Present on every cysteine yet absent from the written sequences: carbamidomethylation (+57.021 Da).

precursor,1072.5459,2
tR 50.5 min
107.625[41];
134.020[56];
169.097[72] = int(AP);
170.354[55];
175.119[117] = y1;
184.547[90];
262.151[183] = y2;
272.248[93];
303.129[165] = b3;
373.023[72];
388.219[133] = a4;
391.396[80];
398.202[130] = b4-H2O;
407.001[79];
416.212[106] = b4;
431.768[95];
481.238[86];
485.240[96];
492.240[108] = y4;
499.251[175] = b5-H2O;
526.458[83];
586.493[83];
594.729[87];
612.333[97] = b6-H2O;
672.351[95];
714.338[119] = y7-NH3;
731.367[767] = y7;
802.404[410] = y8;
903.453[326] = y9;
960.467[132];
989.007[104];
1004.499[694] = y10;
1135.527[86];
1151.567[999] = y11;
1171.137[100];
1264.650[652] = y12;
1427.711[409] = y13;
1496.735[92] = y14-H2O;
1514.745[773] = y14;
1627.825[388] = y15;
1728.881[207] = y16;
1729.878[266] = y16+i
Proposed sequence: TSNITLSYLFTTAPAATESR - confident, 99%
Mods: none
Precursor mass error: -1.1 ppm
Matched intensity: 82%
Neutral mass: 2143.077 Da
Residues the ladder does not order: T1-N3, P14-A16, T17-E18

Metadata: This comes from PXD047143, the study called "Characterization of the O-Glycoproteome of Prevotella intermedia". Sample: Prevotella intermedia ATCC 25611 = DSM 20706. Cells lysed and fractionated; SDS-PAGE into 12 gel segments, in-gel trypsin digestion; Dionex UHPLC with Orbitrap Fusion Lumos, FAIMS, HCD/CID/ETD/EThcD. Conditions of this sample: strain: ATCC 25611. Protein cleavage by trypsin. Data were collected on Orbitrap Fusion Lumos.